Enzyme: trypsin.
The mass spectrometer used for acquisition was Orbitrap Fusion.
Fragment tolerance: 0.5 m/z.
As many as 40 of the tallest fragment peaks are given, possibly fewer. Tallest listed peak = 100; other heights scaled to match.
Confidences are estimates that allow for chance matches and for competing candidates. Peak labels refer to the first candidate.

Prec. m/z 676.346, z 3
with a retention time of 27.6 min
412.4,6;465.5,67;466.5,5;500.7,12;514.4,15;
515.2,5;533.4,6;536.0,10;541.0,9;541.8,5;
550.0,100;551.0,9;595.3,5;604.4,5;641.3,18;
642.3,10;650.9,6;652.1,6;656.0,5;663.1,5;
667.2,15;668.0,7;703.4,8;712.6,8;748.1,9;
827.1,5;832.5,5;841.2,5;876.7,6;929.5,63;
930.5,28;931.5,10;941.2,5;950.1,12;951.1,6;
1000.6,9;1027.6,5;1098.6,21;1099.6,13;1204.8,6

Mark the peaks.
412.4 -> b7^2 | 465.5 -> y8^2 | 500.7 -> y9^2 | 514.4 -> b9^2 | 533.4 -> y4 | 541.0 -> b10-H2O^2 | 550.0 -> b10^2 | 595.3 -> b5 | 604.4 -> y5 | 663.1 -> b12^2 | 667.2 -> y12^2 | 703.4 -> y6 | 712.6 -> b13^2 | 748.1 -> b14^2 | 832.5 -> y7 | 929.5 -> y8 | 930.5 -> y8 M+1 | 950.1 -> y17^2 | 1000.6 -> y9 | 1027.6 -> b9 | 1098.6 -> b10 | 1099.6 -> b10 M+1 | 1204.8 -> y11

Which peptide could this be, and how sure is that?
KEAEHVEGFAPEVAWVTK
P(correct): 0.99

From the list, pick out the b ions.
b5, b7, b9, b10, b12, b13 and b14.

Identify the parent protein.
Proline--tRNA ligase (proS, A0AAC9W351), residues 84 to 101.

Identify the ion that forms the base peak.
m/z 550.0: b10^2, the first 10 residues (KEAEHVEGFA), charge 2+.

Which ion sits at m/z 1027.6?
Assignment for m/z 1027.6: b9, i.e. the first 9 residues (KEAEHVEGF), charge 1+.